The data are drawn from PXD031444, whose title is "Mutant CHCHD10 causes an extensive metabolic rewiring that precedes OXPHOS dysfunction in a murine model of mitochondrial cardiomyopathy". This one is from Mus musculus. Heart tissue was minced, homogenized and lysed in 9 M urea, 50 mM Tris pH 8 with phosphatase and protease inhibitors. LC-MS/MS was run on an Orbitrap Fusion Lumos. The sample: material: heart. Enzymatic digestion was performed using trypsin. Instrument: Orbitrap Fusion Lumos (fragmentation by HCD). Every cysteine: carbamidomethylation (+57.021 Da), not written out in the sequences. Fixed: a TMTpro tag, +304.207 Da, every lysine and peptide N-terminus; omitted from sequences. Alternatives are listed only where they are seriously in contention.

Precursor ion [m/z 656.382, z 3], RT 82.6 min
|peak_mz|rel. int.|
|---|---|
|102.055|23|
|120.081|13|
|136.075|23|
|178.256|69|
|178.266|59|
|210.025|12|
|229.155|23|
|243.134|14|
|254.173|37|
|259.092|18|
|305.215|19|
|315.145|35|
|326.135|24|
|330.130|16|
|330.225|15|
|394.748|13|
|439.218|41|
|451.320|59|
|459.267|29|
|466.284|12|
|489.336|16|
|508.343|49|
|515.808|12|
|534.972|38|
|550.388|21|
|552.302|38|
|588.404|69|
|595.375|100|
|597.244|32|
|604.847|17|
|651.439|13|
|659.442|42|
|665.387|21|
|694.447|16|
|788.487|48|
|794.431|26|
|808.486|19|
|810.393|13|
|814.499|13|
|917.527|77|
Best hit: LAVAEELENVSGK (firm)
Modified residues: only the fixed ones | Molecular formula: C74[13C]14H149N17[15N]4O28 | Monoisotopic mass: 1966.1232 Da | Explained intensity: 47% | Bond coverage: 10 of 12 | Protein match: Retinol dehydrogenase 13 (Rdh13, Q8CEE7) | Protein's organism: Mus musculus | Cleavage: one end was not made by the enzyme | Stretches of unproven order: L1-A2, L7-E8
Marked peaks: imm. E = 102.055, internal EL = 243.134, internal EE = 259.092, whole tag = 305.215, internal AEE = 330.130, y1 = 451.320, b2 = 489.336, y2 = 508.343, b3 = 588.404, y3 = 595.375, b4 = 659.442, y4 = 694.447, b5 = 788.487, y5 = 808.486, b6 = 917.527